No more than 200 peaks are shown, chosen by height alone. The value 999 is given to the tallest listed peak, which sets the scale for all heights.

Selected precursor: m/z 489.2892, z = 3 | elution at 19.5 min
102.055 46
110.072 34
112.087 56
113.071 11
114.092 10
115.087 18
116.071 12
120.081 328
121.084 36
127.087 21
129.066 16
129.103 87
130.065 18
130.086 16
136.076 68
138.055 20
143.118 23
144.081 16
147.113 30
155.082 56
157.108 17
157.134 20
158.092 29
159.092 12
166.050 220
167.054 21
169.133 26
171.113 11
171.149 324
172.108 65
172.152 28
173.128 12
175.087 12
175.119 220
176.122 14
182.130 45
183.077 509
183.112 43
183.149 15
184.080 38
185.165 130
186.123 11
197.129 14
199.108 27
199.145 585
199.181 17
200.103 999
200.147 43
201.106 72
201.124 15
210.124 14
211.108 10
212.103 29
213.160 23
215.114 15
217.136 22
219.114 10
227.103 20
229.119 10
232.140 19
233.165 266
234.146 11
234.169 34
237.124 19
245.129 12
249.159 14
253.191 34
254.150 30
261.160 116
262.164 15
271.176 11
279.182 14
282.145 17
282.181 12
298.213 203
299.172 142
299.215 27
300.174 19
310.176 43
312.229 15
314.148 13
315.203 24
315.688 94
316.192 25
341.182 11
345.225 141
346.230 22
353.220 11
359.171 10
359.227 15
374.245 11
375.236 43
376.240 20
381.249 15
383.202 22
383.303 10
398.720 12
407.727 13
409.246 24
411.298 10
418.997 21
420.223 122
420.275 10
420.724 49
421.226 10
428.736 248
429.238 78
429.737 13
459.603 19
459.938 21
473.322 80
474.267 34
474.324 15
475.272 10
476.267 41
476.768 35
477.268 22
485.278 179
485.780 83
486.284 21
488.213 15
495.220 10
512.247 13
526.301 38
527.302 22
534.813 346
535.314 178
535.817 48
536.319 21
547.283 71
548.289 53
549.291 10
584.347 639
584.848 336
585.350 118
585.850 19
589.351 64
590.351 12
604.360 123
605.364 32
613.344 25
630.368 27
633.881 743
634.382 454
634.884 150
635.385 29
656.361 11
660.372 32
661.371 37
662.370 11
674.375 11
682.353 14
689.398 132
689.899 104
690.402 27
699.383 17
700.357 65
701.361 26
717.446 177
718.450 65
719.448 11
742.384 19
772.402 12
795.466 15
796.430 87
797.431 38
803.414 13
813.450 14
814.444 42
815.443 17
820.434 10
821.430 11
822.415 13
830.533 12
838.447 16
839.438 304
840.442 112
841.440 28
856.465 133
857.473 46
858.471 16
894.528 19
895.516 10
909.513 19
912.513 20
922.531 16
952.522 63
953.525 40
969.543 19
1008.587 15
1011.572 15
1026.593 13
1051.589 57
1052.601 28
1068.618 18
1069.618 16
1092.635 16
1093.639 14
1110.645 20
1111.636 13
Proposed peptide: AQVVVIPERELGR (0.99)
Molecular formula: C64H112N20O19 | Calculated monoisotopic mass: 1464.8413 Da | Precursor mass error: +3.1 ppm | Backbone bonds with an ion: 10 of 12 | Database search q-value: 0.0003 | Source protein: Large ribosomal subunit protein uL4 (rplD, A0A0K2G9L7) | Position in protein: 189-201 | Stretches of unproven order: A1-Q2, P7-E8
Identified fragments: 102.055 E immonium, 112.087 R-NH3 immonium, 143.118 internal LG-CO, 157.108 y1-H2O+, 158.092 y1-NH3+, 171.113 internal LG, 171.149 internal VV-CO, 172.108 a2+, 172.152 internal VV-CO iso1, 175.119 y1+, 176.122 y1+ iso1, 183.077 b2-NH3+, 184.080 b2-NH3+ iso1, 185.165 internal VI-CO, 199.108 internal PE-CO, 199.145 internal VV, 200.103 b2+, 200.147 internal VV iso1, 201.106 b2+ iso1, 213.160 internal VI, 215.114 y2-NH3+, 227.103 internal PE, 232.140 y2+, 271.176 a3+, 282.145 b3-NH3+, 298.213 internal VVV, 299.172 b3+, 299.215 internal VVV iso1, 300.174 b3+ iso1, 312.229 internal VVI, 315.688 y5++, 316.192 y5++ iso1, 345.225 y3+, 346.230 y3+ iso1, 383.202 internal PER, 411.298 internal VVVI, 420.223 y7-NH3++, 420.724 y7-NH3++ iso1, 421.226 y7-NH3++ iso2, 428.736 y7++, 429.238 y7++ iso1, 429.737 y7++ iso2, 474.267 y4+, 475.272 y4+ iso1, 485.278 y8++, 485.780 y8++ iso1, 486.284 y8++ iso2, 512.247 internal PERE, 526.301 y9-NH3++, 534.813 y9++, 535.314 y9++ iso1, 535.817 y9++ iso2, 536.319 y9++ iso3, 584.347 y10++, 584.848 y10++ iso1, 585.350 y10++ iso2, 585.850 y10++ iso3, 613.344 y5-NH3+, 630.368 y5+, 633.881 y11++, 634.382 y11++ iso1, 634.884 y11++ iso2, 635.385 y11++ iso3, 682.353 internal PERELG, 689.398 y12-NH3++, 689.899 y12-NH3++ iso1, 690.402 y12-NH3++ iso2, 742.384 y6-NH3+, 838.447 y7-H2O+, 839.438 y7-NH3+, 840.442 y7-NH3+ iso1, 841.440 y7-NH3+ iso2, 856.465 y7+, 857.473 y7+ iso1, 858.471 y7+ iso2, 952.522 y8-NH3+, 953.525 y8-NH3+ iso1, 969.543 y8+, 1051.589 y9-NH3+, 1052.601 y9-NH3+ iso1, 1068.618 y9+, 1069.618 y9+ iso1
Probable second peptide in the scan: KSVPNFEIGDTVR, 3+, precursor 487.93. Ions: 315.203 b3+, 375.236 y3+, 547.283 y5+, 660.372 y6+

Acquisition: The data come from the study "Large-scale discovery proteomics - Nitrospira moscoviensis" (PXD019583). In terms of species, the sample is from Nitrospira moscoviensis. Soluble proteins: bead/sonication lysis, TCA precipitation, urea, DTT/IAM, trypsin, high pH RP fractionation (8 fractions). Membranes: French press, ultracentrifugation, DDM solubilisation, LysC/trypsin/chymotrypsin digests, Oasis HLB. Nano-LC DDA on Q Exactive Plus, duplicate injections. Proteins were cut into peptides with trypsin.